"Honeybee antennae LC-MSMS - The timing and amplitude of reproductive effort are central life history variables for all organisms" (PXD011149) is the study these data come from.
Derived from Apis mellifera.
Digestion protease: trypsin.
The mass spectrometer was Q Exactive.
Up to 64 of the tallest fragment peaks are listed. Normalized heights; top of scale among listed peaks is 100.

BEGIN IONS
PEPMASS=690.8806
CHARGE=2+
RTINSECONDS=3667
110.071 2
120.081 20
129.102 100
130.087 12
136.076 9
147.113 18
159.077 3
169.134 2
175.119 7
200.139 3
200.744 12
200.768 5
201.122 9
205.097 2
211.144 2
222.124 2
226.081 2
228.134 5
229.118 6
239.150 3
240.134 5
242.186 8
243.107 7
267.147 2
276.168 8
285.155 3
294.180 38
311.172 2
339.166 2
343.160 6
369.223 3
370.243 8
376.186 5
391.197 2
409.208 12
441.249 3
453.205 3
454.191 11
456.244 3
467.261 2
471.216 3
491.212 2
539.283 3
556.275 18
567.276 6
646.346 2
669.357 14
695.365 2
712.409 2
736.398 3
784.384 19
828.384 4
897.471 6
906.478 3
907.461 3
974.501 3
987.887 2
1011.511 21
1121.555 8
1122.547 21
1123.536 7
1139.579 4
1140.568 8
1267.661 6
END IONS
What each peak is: 147.113: y1, 294.180: y2, 409.208: y3, 556.275: y4, 669.357: y5, 784.384: y6, 897.471: y7, 1011.511: y8, 1139.579: y9, 1267.661: y10, 242.186: b2, 370.243: b3, 129.102: y1-H2O, 130.087: y1-NH3, 276.168: y2-H2O, 391.197: y3-H2O, 1121.555: y9-H2O, 1122.547: y9-NH3, 467.261: b4-NH3, 695.365: b6-NH3, 200.139: int NI-CO, 201.122: int ID-CO, 228.134: int NI, 229.118: int ID, 243.107: int QN, 343.160: int NID, 376.186: int DIF, 456.244: int NIDI, 471.216: int QNID, 491.212: int DIFD, 120.081: immonium F
Peptide: IKQNIDIFDFK (99%)
Error: +1.3 ppm
Matched intensity: 75%
Cleavages seen: 10 of 10
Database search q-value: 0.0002
Taxon: Apis mellifera